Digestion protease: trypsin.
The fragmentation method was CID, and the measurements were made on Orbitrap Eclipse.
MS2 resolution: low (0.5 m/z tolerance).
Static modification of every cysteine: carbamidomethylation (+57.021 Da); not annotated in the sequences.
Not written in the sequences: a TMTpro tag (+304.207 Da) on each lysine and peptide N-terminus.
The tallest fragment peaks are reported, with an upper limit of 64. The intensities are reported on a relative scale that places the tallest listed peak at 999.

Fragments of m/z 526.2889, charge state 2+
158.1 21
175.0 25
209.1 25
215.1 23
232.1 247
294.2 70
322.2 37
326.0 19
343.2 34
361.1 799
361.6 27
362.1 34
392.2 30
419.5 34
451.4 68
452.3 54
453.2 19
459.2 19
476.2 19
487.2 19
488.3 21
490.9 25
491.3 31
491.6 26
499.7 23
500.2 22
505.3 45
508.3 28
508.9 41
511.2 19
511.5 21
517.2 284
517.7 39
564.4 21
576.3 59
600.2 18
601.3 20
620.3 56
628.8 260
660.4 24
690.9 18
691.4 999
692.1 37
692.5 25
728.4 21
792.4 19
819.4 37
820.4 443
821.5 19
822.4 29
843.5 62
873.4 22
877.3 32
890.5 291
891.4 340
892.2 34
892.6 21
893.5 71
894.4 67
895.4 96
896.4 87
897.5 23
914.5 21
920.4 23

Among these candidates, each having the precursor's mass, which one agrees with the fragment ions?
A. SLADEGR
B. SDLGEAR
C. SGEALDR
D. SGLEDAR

Candidate A, SLADEGR. Counting the matched b and y ions gives 11 for A, 5 for B, 4 for C and 6 for D.

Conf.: confident
Peak assignments: y1 at 175.0, y2 at 232.1, y3 at 361.1, y6 at 660.4, b1 at 392.2, b2 at 505.3, b3 at 576.3, b4 at 691.4, b5 at 820.4, b6 at 877.3, y1-NH3 at 158.1, y2-NH3 at 215.1, y3-H2O at 343.2, p-H2O 2+ at 517.2, b5 13C at 821.5